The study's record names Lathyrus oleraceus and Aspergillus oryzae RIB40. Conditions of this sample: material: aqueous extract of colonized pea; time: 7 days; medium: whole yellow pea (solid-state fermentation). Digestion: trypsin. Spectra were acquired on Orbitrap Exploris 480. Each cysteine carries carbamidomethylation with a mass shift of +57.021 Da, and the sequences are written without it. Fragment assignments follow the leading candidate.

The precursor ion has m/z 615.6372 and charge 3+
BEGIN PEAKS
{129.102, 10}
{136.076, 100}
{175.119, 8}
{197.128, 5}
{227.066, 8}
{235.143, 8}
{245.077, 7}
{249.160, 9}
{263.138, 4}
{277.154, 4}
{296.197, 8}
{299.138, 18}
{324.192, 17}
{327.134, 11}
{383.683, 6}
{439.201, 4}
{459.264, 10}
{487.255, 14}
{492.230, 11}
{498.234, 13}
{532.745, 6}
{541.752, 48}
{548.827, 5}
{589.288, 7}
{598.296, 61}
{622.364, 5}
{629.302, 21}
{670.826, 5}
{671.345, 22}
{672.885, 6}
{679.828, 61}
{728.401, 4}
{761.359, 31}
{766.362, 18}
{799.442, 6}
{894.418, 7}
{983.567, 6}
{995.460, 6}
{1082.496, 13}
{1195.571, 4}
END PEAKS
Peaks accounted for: [(175.119, "y1 +R"), (629.302, "y5"), (766.362, "y6 +H"), (383.683, "y6++"), (894.418, "y7 +Q"), (995.460, "y8 +T"), (498.234, "y8++"), (1082.496, "y9 +S"), (541.752, "y9++"), (1195.571, "y10 +L"), (598.296, "y10++"), (679.828, "y11++ +Y"), (761.359, "y12++ +Y"), (324.192, "b3 +[-17.0265]-QLV"), (487.255, "b4 +Y"), (439.201, "y7-NH3++"), (532.745, "y9-H2O++"), (589.288, "y10-H2O++"), (670.826, "y11-H2O++"), (197.128, "a2"), (296.197, "a3"), (235.143, "internal VY-CO"), (249.160, "internal YL-CO"), (263.138, "internal VY"), (277.154, "internal YL"), (299.138, "internal YY-CO"), (327.134, "internal YY"), (136.076, "imm(Y)")]
What it could be:
* [-17.0265]-QLVYYLSTQHHSTER	0.99
Modified residues: cyclisation to pyroglutamate on the N-terminus
Chemical formula: C82H121N23O26
Precursor mass error: +2.4 ppm
Share of listed intensity explained: 84%
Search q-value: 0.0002
Protein's organism: Aspergillus oryzae
Observed mass: 1843.890 Da